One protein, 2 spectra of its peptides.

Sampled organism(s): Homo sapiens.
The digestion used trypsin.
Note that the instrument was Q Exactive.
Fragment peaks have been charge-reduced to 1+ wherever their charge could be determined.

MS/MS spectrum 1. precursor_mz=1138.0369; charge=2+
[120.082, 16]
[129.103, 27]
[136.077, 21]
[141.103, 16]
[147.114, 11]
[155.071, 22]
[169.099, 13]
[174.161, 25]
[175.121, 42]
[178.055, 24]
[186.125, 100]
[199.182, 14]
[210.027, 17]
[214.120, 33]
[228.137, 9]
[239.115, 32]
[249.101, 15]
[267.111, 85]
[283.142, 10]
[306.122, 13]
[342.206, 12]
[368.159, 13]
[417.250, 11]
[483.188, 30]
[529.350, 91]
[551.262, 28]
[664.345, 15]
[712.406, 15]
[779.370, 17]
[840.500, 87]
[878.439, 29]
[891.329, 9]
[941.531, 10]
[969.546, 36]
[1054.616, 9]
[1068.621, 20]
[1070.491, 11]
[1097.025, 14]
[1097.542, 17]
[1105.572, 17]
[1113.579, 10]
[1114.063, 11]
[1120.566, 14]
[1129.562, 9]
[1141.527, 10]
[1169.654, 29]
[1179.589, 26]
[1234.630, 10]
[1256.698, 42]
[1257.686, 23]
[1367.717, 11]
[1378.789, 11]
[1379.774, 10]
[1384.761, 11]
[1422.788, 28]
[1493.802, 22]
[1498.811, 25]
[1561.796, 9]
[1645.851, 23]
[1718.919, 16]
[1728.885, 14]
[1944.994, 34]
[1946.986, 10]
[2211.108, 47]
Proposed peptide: HETDM[+15.9949]FNQSTVEPVDQLLR, 99%
Peak assignments: 120.08 F immonium, 175.12 y1+, 239.12 a2+, 249.10 b2-H2O+, 267.11 b2+, 368.16 b3+, 483.19 b4+, 529.35 y4+, 840.50 y7+, 891.33 b7+, 969.55 y8+, 1068.62 y9+, 1169.65 y10+, 1256.70 y11+, 1367.72 y12-NH3+, 1384.76 y12+, 1498.81 y13+, 1645.85 y14+, 1944.99 y17-CH4SO+

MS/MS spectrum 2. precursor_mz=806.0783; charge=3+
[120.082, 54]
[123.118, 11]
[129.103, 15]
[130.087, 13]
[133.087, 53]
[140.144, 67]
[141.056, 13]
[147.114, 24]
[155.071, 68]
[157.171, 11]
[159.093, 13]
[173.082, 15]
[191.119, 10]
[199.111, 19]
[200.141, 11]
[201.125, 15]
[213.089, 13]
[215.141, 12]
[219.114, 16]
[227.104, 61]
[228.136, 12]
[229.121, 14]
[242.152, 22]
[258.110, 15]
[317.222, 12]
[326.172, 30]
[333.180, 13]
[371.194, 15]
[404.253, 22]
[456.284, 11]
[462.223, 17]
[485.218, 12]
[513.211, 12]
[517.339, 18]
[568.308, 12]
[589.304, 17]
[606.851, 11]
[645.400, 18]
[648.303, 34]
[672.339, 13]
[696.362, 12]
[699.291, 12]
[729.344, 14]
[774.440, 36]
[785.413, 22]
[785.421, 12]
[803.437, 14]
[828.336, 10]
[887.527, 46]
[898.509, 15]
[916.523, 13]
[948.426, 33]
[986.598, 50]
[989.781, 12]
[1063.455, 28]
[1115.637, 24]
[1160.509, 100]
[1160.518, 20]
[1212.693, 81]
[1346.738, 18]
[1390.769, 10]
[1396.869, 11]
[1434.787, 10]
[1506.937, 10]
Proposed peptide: FAAGELITLLQVPDGGWWEGEK, 99%
Peak assignments: 120.08 F immonium, 129.10 y1-H2O+, 130.09 y1-NH3+, 147.11 y1+, 159.09 W immonium, 191.12 a2+, 219.11 b2+, 258.11 int AGE, 333.18 y3+, 371.19 int AGEL, 456.28 int TLLQ, 462.22 y4+, 513.21 int PDGGW, 589.30 b6+, 648.30 y5+, 699.29 int PDGGWW, 785.42 b8-H2O+, 803.44 b8+, 898.51 b9-H2O+, 916.52 b9+, 948.43 y8+, 1063.46 y9+, 1160.51 y10+

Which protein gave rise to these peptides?
Growth arrest-specific protein 7 (GAS7, O60861).

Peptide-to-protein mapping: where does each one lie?
FAAGELITLLQVPDGGWWEGEK (23-44), HETDMFNQSTVEPVDQLLR (431-449).

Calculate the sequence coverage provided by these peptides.
41 out of 476 residues (9%).